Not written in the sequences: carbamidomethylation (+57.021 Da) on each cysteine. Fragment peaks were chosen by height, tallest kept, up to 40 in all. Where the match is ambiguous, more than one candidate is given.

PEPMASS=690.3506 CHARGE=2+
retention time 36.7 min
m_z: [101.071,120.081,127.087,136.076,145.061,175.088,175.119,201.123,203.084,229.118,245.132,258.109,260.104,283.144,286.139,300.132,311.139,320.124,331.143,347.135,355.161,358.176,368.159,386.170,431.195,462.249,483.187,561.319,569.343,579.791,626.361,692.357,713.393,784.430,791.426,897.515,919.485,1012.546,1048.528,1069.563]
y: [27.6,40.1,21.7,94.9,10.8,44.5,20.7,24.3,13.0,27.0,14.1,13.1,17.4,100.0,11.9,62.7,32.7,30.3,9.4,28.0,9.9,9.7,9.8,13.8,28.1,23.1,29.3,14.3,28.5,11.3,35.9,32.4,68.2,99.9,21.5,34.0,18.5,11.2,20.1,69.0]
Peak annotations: a2 at 283.144, y8 at 784.430, Y immonium at 136.076, y11 at 1069.563, y7 at 713.393, F immonium at 120.081, y6 at 626.361, y9 at 897.515, b2 at 311.139, internal FGD at 320.124, b4 at 483.187, y5 at 569.343, internal DI at 229.118, internal VT at 201.123, y1 at 175.119, internal GDI at 286.139, y10 at 1012.546, internal SG at 145.061, b3 at 368.159
Leading candidate: YFGDIASGPPVTR
Certainty: almost certain, 99%
Molecular formula: C63H94N16O19; Precursor mass error: -1.1 ppm; Intensity explained: 63%; Bonds covered: 8 of 12; Organism: Caulobacter vibrioides

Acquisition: Sample: Caulobacter vibrioides. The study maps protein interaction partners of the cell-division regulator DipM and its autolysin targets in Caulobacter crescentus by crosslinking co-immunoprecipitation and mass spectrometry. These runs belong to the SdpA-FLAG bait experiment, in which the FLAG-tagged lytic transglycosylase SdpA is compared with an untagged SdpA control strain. The protease here was trypsin. Mass spectrometer: Q Exactive Plus. Fragmentation method: HCD.